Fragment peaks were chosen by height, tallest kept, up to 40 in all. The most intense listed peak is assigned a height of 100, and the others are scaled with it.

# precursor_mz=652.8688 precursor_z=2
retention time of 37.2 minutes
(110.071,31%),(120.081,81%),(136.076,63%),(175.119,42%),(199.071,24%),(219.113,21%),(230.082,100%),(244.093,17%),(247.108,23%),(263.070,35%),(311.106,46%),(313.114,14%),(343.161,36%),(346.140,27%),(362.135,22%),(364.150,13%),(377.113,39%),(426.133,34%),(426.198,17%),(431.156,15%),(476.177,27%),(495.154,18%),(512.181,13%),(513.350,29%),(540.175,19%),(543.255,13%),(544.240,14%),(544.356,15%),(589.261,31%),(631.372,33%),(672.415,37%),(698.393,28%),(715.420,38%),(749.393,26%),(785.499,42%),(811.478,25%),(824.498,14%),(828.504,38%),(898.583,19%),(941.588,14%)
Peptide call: ESFLIQK(+43.01)QLR, 25%; or anything else, 75%
Neutral mass: 1303.723 Da
Peaks accounted for:
m/z 120.081: imm(F)
m/z 175.119: y1
m/z 828.504: y6
m/z 715.420: y5
m/z 698.393: y5-NH3
m/z 346.140: b3-H2O
m/z 811.478: y6-NH3
m/z 199.071: b2-H2O
m/z 941.588: y7
m/z 364.150: b3

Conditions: Species of origin: Scylla paramamosain. Enzymatic digestion was performed using trypsin. Instrument: Orbitrap Fusion Lumos; fragmentation: HCD.